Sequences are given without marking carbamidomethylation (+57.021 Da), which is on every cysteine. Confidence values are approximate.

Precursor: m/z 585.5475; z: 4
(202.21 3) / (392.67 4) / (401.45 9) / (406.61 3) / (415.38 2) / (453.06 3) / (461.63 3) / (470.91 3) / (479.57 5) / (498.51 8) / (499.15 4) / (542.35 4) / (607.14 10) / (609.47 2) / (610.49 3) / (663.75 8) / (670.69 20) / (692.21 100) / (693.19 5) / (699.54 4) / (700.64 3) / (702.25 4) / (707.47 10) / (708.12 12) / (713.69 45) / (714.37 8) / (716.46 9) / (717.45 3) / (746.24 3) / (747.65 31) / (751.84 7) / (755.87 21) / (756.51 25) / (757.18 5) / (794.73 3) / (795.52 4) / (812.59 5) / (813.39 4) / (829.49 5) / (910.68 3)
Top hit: SNEKEQIQGLNDRFAGYIEK
Confidence: 50%
Other possibilities: SNEKEQLQGLNDRFAGYIEK, probability 50%
The sequence fits with Ile and with Leu.
Fragment annotation for the first candidate:
609.47	y5
607.14	y10++
692.21	y12++
755.87	y13++
812.59	y14++
713.69	y18+++
202.21	b2
716.46	b6
829.49	b7
415.38	b7++
707.47	y18-H2O+++
670.69	y17+++ or b12-NH3++
717.45	b6 isotope

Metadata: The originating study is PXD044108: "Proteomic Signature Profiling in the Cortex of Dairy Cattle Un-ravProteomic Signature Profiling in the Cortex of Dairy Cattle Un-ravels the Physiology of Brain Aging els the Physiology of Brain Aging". The sample originates from Bos taurus. The proteins were cleaved with trypsin. Precursors were fragmented using CID; instrument: LTQ Orbitrap. Fragments were measured at unit resolution, so match them within 0.5 m/z.